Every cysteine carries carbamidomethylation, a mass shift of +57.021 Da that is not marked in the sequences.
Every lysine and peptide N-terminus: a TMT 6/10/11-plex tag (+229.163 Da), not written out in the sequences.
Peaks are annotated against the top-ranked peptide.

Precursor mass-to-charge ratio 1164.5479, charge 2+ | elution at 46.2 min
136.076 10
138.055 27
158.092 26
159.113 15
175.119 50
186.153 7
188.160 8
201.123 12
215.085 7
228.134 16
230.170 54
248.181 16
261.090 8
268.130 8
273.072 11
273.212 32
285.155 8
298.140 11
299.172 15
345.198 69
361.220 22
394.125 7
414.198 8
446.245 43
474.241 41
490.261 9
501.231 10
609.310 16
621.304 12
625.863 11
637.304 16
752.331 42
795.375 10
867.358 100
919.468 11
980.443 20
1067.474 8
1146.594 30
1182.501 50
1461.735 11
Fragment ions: {"867.36": "b5", "345.20": "b1", "230.17": "intact tag", "1182.50": "b8", "175.12": "y1", "446.25": "a2", "752.33": "b4", "474.24": "b2", "1146.59": "y10", "158.09": "y1-NH3", "361.22": "y3", "980.44": "b6", "637.30": "b3", "228.13": "internal LN", "609.31": "a3", "299.17": "internal LNA", "201.12": "internal LS", "621.30": "y5", "919.47": "y8", "1461.74": "y13", "136.08": "Y immonium", "490.26": "y4", "414.20": "internal DLNA", "1067.47": "b7", "285.16": "internal NAV", "261.09": "internal ME", "394.13": "internal YDD"}
Candidate: DEYDDLSDLNAVQMESVR (99%)
Modified residues: only the fixed ones
Formula: C94[13C]4H155N24[15N]O38S
Error: +1.0 ppm
Bond coverage: 13 of 17
Species: Rattus norvegicus
Precursor neutral mass: 2327.081 Da

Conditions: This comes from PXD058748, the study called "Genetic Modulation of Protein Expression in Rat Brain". organism=Rattus norvegicus. Sample details: material: whole brain. The proteins had been digested by trypsin. The peptide ions were fragmented by HCD; the mass spectrometer was Orbitrap Fusion.